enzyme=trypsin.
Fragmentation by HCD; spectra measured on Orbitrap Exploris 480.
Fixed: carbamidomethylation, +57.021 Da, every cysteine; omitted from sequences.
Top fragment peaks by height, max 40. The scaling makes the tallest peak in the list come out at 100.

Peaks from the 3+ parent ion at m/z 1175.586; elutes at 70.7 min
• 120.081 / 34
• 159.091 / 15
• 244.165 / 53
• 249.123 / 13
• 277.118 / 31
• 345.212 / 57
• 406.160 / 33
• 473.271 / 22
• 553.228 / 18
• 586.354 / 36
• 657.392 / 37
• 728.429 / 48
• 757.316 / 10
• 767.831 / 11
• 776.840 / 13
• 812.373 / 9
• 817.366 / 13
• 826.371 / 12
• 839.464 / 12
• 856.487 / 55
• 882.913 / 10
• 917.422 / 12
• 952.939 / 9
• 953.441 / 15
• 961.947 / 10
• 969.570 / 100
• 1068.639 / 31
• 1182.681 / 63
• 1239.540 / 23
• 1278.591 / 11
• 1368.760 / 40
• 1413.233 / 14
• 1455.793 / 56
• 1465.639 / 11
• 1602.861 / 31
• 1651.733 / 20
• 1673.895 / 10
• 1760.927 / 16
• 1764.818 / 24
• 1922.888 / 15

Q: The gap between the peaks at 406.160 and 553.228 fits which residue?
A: The gap is 147.068, which matches phenylalanine (F), residue mass 147.068.

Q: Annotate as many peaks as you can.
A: 120.081 -> immonium F; 159.091 -> immonium W; 244.165 -> y2; 249.123 -> a2; 277.118 -> b2; 345.212 -> y3; 406.160 -> b3; 473.271 -> y4; 553.228 -> b4; 586.354 -> y5; 657.392 -> y6; 728.429 -> y7; 757.316 -> b6; 767.831 -> b14-H2O++; 776.840 -> b14++; 817.366 -> b15-H2O++; 826.371 -> b15++; 839.464 -> y8-NH3; 856.487 -> y8; 882.913 -> b16++; 917.422 -> b17-H2O++; 952.939 -> b18-H2O++; 953.441 -> b18-NH3++; 961.947 -> b18++; 969.570 -> y9; 1068.639 -> y10; 1182.681 -> y11; 1239.540 -> b11; 1278.591 -> b23++; 1368.760 -> y12; 1413.233 -> y27++; 1455.793 -> y13; 1465.639 -> b13; 1602.861 -> y14; 1651.733 -> b15; 1673.895 -> y15; 1760.927 -> y16; 1764.818 -> b16; 1922.888 -> b18

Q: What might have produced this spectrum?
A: FEEFFGPGGRDPESVLSAFSWNVLQAALQTPK
Chance of being right: 0.99

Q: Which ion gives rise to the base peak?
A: The peak at m/z 969.570 is assigned to y9, which represents the last 9 residues (LQAALQTPK), charge 1+.

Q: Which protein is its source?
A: Cupin type-1 domain-containing protein (GLYMA_02G145700, I1JF86, Glycine max), residues 240 to 271 (shared; other genes: 4).